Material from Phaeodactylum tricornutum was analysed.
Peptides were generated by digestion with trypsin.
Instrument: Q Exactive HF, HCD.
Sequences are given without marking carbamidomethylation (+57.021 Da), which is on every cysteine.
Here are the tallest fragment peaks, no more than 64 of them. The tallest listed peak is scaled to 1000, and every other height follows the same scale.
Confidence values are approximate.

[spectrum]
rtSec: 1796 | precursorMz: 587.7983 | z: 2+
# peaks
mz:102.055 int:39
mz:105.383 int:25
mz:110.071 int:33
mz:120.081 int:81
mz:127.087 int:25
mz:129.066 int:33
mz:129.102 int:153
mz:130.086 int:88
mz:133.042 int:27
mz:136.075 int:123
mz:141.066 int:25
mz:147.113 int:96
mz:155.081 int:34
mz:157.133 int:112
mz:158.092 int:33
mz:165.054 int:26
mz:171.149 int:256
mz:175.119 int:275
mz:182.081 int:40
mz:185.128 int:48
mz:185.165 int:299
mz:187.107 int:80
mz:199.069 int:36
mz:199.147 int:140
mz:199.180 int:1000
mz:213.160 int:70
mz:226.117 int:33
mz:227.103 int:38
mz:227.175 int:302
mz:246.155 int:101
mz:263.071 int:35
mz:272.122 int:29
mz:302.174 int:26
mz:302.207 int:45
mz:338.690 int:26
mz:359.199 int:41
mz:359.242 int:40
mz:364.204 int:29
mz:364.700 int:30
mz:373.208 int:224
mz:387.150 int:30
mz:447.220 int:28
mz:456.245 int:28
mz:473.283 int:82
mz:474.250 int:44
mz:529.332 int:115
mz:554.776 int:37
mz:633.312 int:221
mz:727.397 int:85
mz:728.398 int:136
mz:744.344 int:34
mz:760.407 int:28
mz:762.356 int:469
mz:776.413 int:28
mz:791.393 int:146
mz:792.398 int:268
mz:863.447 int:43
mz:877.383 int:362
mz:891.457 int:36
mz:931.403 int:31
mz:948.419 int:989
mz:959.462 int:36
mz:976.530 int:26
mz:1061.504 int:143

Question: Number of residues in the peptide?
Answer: It contains 10 residues.

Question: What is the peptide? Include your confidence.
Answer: LLADECNLAR, probability 99%

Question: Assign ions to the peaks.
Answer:
* 102.055 = immonium E
* 133.042 = immonium C(cam)
* 157.133 = int. LA-CO
* 158.092 = y1-NH3
* 175.119 = y1
* 185.128 = int. LA
* 199.180 = a2
* 227.175 = b2
* 246.155 = y2
* 359.242 = y3
* 473.283 = y4
* 633.312 = y5
* 744.344 = y6-H2O
* 762.356 = y6
* 877.383 = y7
* 948.419 = y8
* 1061.504 = y9

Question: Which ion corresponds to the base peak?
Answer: m/z 199.180 = a2; the first 2 residues (LL), charge 1+, minus CO.

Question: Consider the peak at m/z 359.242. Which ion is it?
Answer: Peak at m/z 359.242, assigned y3: the last 3 residues (LAR), charge 1+.

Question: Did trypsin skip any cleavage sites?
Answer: The peptide contains none.

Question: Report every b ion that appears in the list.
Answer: b2.